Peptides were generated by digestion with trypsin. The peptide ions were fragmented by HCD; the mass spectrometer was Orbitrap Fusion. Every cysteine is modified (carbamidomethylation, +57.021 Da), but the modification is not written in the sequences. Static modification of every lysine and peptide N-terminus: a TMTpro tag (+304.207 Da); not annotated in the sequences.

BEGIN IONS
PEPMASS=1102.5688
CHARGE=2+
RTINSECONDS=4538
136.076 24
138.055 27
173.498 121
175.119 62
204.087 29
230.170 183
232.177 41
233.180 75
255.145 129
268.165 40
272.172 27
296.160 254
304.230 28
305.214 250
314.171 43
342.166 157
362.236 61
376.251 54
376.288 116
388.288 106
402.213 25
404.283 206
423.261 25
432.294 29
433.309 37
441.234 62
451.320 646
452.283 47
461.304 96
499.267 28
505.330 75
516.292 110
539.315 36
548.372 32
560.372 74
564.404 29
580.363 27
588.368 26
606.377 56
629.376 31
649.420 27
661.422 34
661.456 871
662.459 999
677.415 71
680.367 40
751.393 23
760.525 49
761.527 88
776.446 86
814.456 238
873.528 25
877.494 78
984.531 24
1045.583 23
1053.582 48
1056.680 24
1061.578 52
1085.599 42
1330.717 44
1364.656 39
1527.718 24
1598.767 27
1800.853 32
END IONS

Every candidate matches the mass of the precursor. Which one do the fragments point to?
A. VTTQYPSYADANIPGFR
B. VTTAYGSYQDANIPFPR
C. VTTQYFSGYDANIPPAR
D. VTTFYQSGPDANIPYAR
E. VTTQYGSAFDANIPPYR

The answer is VTTAYGSYQDANIPFPR, option B. Count of matched b and y ions: 6 for A, 14 for B, 6 for C, 6 for D and 6 for E.

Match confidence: 99%
Peak annotations: cleaved tag = 305.21, y7 = 814.46, b1 = 404.28, y2-NH3 = 255.15, a1 = 376.29, y4 = 516.29, b2 = 505.33, b4 = 677.42, y1 = 175.12, b3 = 606.38, y12 = 1364.66, y16 = 1800.85, y5 = 629.38, y4-NH3 = 499.27, y2 = 272.17, y14 = 1598.77, a4 = 649.42, b3-H2O = 588.37, y3-NH3 = 402.21, immonium Y = 136.08, b7 = 984.53, y13 = 1527.72